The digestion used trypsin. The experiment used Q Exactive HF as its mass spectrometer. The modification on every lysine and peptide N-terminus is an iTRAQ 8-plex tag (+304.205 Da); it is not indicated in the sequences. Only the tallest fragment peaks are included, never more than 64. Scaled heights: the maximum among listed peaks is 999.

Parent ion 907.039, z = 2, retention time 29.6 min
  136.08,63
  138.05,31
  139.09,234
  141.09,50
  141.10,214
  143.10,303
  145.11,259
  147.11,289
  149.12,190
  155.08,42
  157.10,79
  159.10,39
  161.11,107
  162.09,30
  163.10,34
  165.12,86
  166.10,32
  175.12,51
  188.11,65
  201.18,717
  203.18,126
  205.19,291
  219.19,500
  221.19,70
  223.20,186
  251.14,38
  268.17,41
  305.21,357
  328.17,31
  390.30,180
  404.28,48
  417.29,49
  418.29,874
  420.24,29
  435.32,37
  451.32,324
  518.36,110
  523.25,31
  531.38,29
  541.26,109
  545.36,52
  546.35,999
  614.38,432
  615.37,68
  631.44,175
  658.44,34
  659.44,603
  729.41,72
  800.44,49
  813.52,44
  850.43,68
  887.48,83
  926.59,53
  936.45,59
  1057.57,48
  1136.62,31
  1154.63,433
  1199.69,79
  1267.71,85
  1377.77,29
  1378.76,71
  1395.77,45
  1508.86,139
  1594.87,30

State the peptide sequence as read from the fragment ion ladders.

Neutral precursor mass: 1812.063 Da, from m/z 907.039 at charge 2+.

y series read C-terminus first; origin at water plus a proton (19.018):
y1 451.32: +432.30 = K(+304.21)
y2 614.38: +163.06 = Y
y3 729.41: +115.03 = D
y4 800.44: +71.03 = A
y5 887.48: +87.04 = S
y7 1057.57: +170.09 = tentatively A + V, or G + L/I, order unknown
y8 1154.63: +97.06 = P
y9 1267.71: +113.08 = L/I
y10 1395.77: +128.06 = Q
Last y ion to MH+: 417.30 = L/I with the terminal +304.21

In the b series, reading runs from the N-terminus and begins at a proton (1.007):
b1 418.29: +417.28 = L/I with the terminal +304.21
b2 546.35: +128.06 = Q
b3 659.44: +113.09 = L/I
b ion 926.59: +267.15 = an unread stretch
b ion 1199.69: +273.10 = tentatively S + W, order unknown
Beyond the last b ion, up to the whole peptide (MH+, less water): 595.37 = tentatively K(+304.21) + Y, order unknown

Sequence with mass gaps: LQLP[gap 170.09]SADYK. Each L may be isoleucine.

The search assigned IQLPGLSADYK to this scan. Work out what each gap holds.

170.09: GL, 170.106 by calculation
Calculated mass 1812.061 Da; observed 1812.063 Da.

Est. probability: 99%
Identified fragments:
136.08 → Y immonium
155.08 → internal-PG
268.17 → internal-LPG
305.21 → intact tag
390.30 → a1
418.29 → b1
451.32 → y1
518.36 → a2
541.26 → internal-PGLSAD
546.35 → b2
614.38 → y2
631.44 → a3
659.44 → b3
729.41 → y3
800.44 → y4
887.48 → y5
926.59 → b6
1057.57 → y7
1136.62 → y8-H2O
1154.63 → y8
1199.69 → b9
1267.71 → y9
1377.77 → y10-H2O
1378.76 → y10-NH3
1395.77 → y10